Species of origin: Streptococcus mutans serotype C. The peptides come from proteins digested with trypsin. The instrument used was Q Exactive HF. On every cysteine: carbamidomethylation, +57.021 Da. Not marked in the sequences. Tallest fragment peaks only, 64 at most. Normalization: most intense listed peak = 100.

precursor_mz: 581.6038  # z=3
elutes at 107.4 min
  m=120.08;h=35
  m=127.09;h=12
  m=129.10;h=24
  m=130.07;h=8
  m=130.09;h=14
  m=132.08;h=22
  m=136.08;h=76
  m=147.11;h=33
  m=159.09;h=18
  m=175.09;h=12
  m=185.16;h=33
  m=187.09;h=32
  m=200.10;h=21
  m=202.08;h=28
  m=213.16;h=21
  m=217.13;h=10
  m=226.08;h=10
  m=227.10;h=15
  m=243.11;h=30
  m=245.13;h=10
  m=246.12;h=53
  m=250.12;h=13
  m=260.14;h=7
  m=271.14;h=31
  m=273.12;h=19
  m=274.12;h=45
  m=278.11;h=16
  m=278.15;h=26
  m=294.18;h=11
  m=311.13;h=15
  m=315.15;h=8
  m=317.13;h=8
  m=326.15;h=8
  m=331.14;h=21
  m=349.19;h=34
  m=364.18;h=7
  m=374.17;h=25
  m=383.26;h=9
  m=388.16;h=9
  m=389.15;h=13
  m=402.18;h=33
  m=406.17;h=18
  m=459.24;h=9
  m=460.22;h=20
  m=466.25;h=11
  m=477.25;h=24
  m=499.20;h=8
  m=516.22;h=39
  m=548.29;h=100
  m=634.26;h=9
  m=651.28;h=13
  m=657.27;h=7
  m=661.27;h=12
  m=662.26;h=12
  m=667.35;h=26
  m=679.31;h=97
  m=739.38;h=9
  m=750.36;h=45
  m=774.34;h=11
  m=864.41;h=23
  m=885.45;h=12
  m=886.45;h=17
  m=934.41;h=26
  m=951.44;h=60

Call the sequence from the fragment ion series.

The precursor appears at m/z 581.6038 with charge 3+; its neutral mass is 1741.790 Da.

y series, read from the C-terminus, beginning at water plus a proton (19.018):
y1 147.11: +128.09 = K
y2 278.15: +131.04 = M
y3 349.19: +71.04 = A
y4 477.25: +128.06 = Q
y5 548.29: +71.04 = A
y7 750.36: +202.07 = a gap, perhaps A + M, or D + S
y8 864.41: +114.05 = N
y9 951.44: +87.03 = S
Subtracting the last y ion from MH+: 791.36 = an unread stretch

Start at 1.007 (a proton) and follow the b series from the N-terminus:
b2 274.12: +273.11 = a gap, perhaps C(+57.02) + L/I, or S + W
b3 402.18: +128.06 = Q
b4 516.22: +114.04 = N

Between the cleavages of b 516.22 and y 951.44, by the precursor mass: 276.14 = a gap, perhaps L/I + Y

Together the steps give [gap 273.11]QN[gap 276.14]SN[gap 202.07]AQAMK, with each open stretch written as its mass.

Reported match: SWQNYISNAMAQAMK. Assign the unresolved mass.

Gap 273.11 -> SW (273.111)
Gap 276.14 -> YI (276.147)
Gap 202.07 -> AM (202.078)
Its calculated mass is 1741.792 Da, and the precursor gives 1741.790.

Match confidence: 99%
Fragment matches: y1-H2O 129.10; y1-NH3 130.09; Y immonium 136.08; y1 147.11; W immonium 159.09; int(AQ) 200.10; int(SN) 202.08; int(QN) 243.11; a2 246.12; int(NY-CO) 250.12; y2-H2O 260.14; int(AQA) 271.14; int(SNA) 273.12; b2 274.12; int(NY) 278.11; y2 278.15; int(WQ) 315.15; int(NAM) 317.13; int(MAQ) 331.14; y3 349.19; int(NAMA) 388.16; b3 402.18; y4-H2O 459.24; y4-NH3 460.22; y4 477.25; b4-NH3 499.20; b4 516.22; y5 548.29; b5-H2O 661.27; b5-NH3 662.26; y7 750.36; y8 864.41; y9-NH3 934.41; y9 951.44